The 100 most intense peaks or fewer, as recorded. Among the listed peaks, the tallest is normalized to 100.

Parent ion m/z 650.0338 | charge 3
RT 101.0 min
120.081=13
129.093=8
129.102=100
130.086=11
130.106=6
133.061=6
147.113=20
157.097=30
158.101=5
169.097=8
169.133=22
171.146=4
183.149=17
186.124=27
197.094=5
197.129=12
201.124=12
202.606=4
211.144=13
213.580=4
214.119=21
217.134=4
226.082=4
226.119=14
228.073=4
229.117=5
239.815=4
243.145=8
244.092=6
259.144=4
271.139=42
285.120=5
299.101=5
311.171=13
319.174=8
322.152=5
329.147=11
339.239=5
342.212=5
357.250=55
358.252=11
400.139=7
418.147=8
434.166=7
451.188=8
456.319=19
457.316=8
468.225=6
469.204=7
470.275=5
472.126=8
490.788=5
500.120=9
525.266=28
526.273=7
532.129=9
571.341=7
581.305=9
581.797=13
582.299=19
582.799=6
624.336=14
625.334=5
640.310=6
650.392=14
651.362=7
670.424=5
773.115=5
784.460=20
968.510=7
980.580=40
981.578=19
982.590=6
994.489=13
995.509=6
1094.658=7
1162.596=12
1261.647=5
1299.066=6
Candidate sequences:
1) GVNVENNKIPVNVDVPIK [0.99]
Calculated monoisotopic mass: 1947.0789 Da | Precursor mass error: +0.3 ppm | Bond coverage: 9 of 17 | Order not fixed by the main ion series: G1-V2, V4-I9, P10-V11, P16-I17
Assignments:
147.113,y1
357.250,y3
456.319,y4
571.341,y5
670.424,y6
784.460,y7
980.580,y9
490.788,y9++
157.097,b2
271.139,b3
968.510,b9
130.086,y1-NH3
339.239,y3-H2O
1261.647,b12-NH3
129.102,a2
243.145,a3
169.133,internal PV-CO
183.149,internal IP-CO
186.124,internal VN-CO
197.129,internal PV
201.124,internal VE-CO
211.144,internal IP
214.119,internal VN
226.082,internal EN-H2O
229.117,internal VE
244.092,internal EN
311.171,internal PVN
329.147,internal NVD
470.275,internal NNKI
525.266,internal PVNVD
624.336,internal PVNVDV
130.106,a2 isotope
158.101,b2 isotope
358.252,y3 isotope
526.273,internal PVNVD isotope
625.334,internal PVNVDV isotope
981.578,y9 isotope
982.590,y9 2nd isotope

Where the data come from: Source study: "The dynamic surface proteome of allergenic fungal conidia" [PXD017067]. Experimental condition: strain: CEA10; material: resting conidia. Enzymatic digestion was performed using trypsin. Analysis was carried out on Q Exactive.